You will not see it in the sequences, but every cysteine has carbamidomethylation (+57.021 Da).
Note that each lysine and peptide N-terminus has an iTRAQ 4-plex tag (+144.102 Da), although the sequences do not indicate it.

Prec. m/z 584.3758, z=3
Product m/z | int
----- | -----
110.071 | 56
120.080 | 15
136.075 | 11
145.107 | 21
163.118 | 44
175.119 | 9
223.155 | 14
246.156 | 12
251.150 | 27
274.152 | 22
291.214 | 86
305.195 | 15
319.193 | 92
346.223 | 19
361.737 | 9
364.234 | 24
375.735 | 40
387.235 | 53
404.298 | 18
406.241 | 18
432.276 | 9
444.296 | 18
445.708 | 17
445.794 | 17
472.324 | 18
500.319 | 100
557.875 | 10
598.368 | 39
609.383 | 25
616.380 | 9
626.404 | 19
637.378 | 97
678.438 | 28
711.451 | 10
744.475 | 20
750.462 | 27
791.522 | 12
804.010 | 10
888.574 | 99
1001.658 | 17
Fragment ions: 500.32 b3, 888.57 y5, 637.38 b4, 319.19 b4²⁺, 291.21 y1, 110.07 Imm-H, 387.24 b2, 375.74 b5²⁺, 598.37 PIKD internal, 678.44 y3, 251.15 IH internal, 750.46 b5, 609.38 a4, 364.23 LIH internal, 274.15 b1, 145.11 cleaved tag, 626.40 y8²⁺, 472.32 a3, 406.24 y2, 1001.66 y6, 223.16 IH-CO internal, 246.16 a1, 791.52 y4, 557.88 y7²⁺, 432.28 b6²⁺
Suggested sequence: ELIHLLPIKDK [99%]
Mods: only the fixed ones; Chemical formula: C74[13C]9H143N18[15N]3O19; Calculated monoisotopic mass: 1750.1082 Da; Mass error: -1.5 ppm; Backbone bonds with an ion: 10 of 10; Observed mass: 1750.106 Da; Order not shown by the fragments: none

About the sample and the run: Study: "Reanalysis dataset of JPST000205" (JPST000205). Species sampled: Homo sapiens. Sample conditions: strain: HCT116; material: cells; health: colorectal cancer; itraq mix: metastatic clone (116, 117) vs non-metastatic parent clone (114, 115). The protein sample was treated with trypsin for digestion. Mass spectrometer: LTQ Orbitrap Velos.